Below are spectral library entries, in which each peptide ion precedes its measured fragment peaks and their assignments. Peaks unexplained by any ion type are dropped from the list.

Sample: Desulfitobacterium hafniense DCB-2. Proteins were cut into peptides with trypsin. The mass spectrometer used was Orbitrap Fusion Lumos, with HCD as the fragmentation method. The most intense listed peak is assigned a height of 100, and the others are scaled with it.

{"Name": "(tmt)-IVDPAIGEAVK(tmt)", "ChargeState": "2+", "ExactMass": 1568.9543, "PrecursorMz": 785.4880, "productMz": [1227.719, 1194.698, 1128.651, 1095.629, 1024.592, 1013.623, 996.599, 995.612, 916.570, 895.549, 845.533, 838.527, 810.532, 732.448, 725.443, 697.447, 675.427, 654.405, 557.352, 546.384, 539.284, 475.346, 468.247, 442.325, 414.330, 383.194, 376.277, 371.194, 343.256, 315.261, 284.125, 282.182, 258.109, 230.171, 169.098, 141.103], "h": [9, 4, 10, 8, 9, 73, 3, 4, 6, 4, 13, 8, 5, 28, 20, 6, 6, 4, 100, 20, 5, 15, 3, 29, 6, 2, 31, 2, 48, 34, 6, 3, 3, 80, 6, 3], "ion": ["y10", "b10", "y9", "b9", "b8", "y8", "y8-NH3", "y8-H2O", "y7", "b7", "y6", "b6", "a6", "y5", "b5", "a5", "y4", "b4", "b3", "y3", "internal PAIGEA", "y2", "internal PAIGE", "b2", "a2", "internal VDPA", "y1", "internal AIGE", "b1", "a1", "internal DPA", "internal PAI", "internal GEA", "whole tag", "internal PA", "internal PA-CO"]}
P(correct): 0.99

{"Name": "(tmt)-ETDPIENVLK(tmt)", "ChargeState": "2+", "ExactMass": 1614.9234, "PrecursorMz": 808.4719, "productMz": [1257.726, 1240.666, 1156.680, 1127.581, 1099.587, 1041.653, 1028.512, 1024.630, 1023.642, 1010.501, 1000.518, 944.601, 914.469, 886.474, 831.516, 813.505, 799.466, 785.427, 757.432, 702.473, 685.446, 672.342, 588.430, 575.289, 557.279, 553.299, 489.362, 460.262, 455.214, 454.231, 432.267, 376.277, 359.214, 343.162, 340.188, 331.219, 244.093, 230.171, 211.144, 183.149], "h": [5, 5, 4, 11, 5, 49, 22, 3, 2, 2, 4, 3, 15, 4, 12, 2, 3, 10, 7, 13, 2, 10, 8, 100, 6, 6, 22, 11, 2, 8, 5, 28, 22, 2, 5, 13, 2, 43, 4, 6], "ion": ["y9", "b9", "y8", "b8", "a8", "y7", "b7", "y7-NH3", "y7-H2O", "b7-H2O", "a7", "y6", "b6", "a6", "y5", "y5-H2O", "prec-H2O^2", "b5", "a5", "y4", "y4-NH3", "b4", "y3", "b3", "b3-H2O", "internal PIENV", "y2", "b2", "internal DPIE", "internal PIEN", "a2", "y1", "b1", "internal ENV", "internal PIE", "a1", "internal EN", "whole tag", "internal PI", "internal PI-CO"]}
P(correct): 0.99

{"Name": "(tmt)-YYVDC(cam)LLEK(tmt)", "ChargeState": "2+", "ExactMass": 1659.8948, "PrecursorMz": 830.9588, "productMz": [1285.636, 1268.677, 1156.593, 1128.599, 1105.616, 1043.510, 1015.514, 1006.547, 930.425, 902.431, 891.520, 770.395, 731.488, 655.368, 627.373, 618.405, 556.299, 528.304, 505.320, 487.310, 393.235, 389.150, 378.167, 376.277, 375.135, 365.240, 276.066, 230.171, 136.076], "h": [7, 11, 13, 2, 9, 16, 8, 14, 19, 10, 19, 39, 6, 12, 3, 15, 27, 9, 17, 3, 33, 3, 2, 39, 3, 18, 3, 100, 4], "ion": ["b8", "y8", "b7", "a7", "y7", "b6", "a6", "y6", "b5", "a5", "y5", "b4", "y4", "b3", "a3", "y3", "b2", "a2", "y2", "y2-H2O", "b1", "internal DC(cam)L", "internal YVD", "y1", "internal VDC(cam)", "a1", "internal DC(cam)", "whole tag", "imm(Y)"]}
P(correct): 0.99

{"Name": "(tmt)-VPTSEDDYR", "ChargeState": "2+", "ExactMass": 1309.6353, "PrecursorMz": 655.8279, "productMz": [982.411, 973.469, 965.389, 964.401, 885.359, 858.443, 784.312, 743.415, 645.237, 614.372, 568.237, 551.211, 530.211, 527.340, 453.210, 447.137, 436.184, 415.183, 338.183, 332.110, 329.240, 321.156, 320.172, 301.244, 230.171, 217.082, 199.108, 189.087, 181.098, 175.119, 171.113, 158.093, 136.076, 112.087], "h": [43, 17, 4, 6, 5, 5, 3, 2, 7, 2, 4, 1, 4, 3, 12, 3, 2, 2, 100, 2, 32, 12, 2, 39, 80, 3, 3, 2, 1, 22, 3, 8, 15, 2], "ion": ["y8", "b7", "y8-NH3", "y8-H2O", "y7", "b6", "y6", "b5", "internal PTSEDD", "b4", "y4", "y4-NH3", "internal PTSED", "b3", "y3", "internal SEDD", "y3-NH3", "internal PTSE", "y2", "internal SED", "b1", "y2-NH3", "y2-H2O", "a1", "whole tag", "internal SE", "internal PT", "internal TS", "internal PT-H2O", "y1", "internal PT-CO", "y1-NH3", "imm(Y)", "imm(R-NH3)"]}
P(correct): 0.99

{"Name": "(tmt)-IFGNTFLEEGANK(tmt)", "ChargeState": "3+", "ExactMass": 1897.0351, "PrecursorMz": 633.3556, "productMz": [1151.636, 1022.593, 994.598, 989.552, 909.508, 891.498, 881.513, 876.467, 858.457, 762.439, 747.424, 744.428, 734.444, 729.413, 661.391, 618.381, 601.354, 561.359, 547.347, 490.322, 473.295, 462.330, 376.278, 343.256, 316.115, 315.261, 298.105, 261.161, 259.094, 243.135, 241.083, 233.166, 231.099, 230.171, 215.140, 187.072, 169.061, 120.081, 102.055], "h": [5, 12, 3, 7, 59, 10, 21, 21, 7, 100, 28, 36, 24, 8, 55, 68, 4, 24, 22, 70, 10, 2, 34, 23, 2, 11, 5, 3, 6, 13, 12, 5, 4, 65, 8, 3, 2, 83, 6], "ion": ["b8", "b7", "a7", "y7", "b6", "b6-H2O", "a6", "y6", "y6-H2O", "b5", "y5", "b5-H2O", "a5", "y5-H2O", "b4", "y4", "y4-NH3", "y3", "b3", "b2", "y2-NH3", "a2", "y1", "b1", "internal EEG", "a1", "internal EEG-H2O", "internal FL", "internal EE", "internal LE", "internal EE-H2O", "internal FL-CO", "internal EE-CO", "whole tag", "internal LE-CO", "internal EG", "internal EG-H2O", "imm(F)", "imm(E)"]}
P(correct): 0.99